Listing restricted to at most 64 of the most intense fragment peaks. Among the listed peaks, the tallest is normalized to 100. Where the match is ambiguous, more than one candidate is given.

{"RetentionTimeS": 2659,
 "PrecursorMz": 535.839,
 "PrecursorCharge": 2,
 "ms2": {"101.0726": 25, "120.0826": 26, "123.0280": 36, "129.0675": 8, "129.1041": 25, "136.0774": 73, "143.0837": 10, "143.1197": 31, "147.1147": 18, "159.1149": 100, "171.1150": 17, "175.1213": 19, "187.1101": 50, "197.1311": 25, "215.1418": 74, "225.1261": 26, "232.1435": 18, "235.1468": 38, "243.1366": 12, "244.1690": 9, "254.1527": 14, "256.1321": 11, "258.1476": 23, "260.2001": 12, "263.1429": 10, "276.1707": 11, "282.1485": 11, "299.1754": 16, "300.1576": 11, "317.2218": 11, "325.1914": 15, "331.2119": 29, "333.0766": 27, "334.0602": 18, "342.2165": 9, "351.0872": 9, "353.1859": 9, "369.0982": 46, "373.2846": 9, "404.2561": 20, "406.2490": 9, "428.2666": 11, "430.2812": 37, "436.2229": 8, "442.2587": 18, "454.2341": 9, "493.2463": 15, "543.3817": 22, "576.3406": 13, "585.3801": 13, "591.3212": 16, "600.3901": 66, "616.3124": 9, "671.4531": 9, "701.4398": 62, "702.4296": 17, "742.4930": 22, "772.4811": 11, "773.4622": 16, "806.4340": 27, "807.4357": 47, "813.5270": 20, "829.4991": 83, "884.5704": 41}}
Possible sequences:
- SVAAAQGILIK (confidence 99%)
Calculated mass: 1069.6495 Da
Explained intensity: 24%
Bonds covered: 7 of 10
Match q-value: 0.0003
Order not fixed by the main ion series: S1-V2, Q6-I8
Interpreted peaks:
159.11 a2+
187.11 b2+
884.57 y9+
129.10 y1-H2O+
101.07 Q immonium
258.15 b3+
742.49 y7+
813.53 y8+
147.11 y1+
299.18 internal-QGI
260.20 y2+
373.28 y3+
671.45 y6+

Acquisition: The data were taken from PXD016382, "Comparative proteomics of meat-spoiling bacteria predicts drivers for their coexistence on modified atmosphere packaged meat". Experimental condition: material: bacterial cells; medium: meat simulation medium; time: exponential growth phase. The peptides come from proteins digested with trypsin. How were the spectra acquired? On Q Exactive HF-X, using HCD.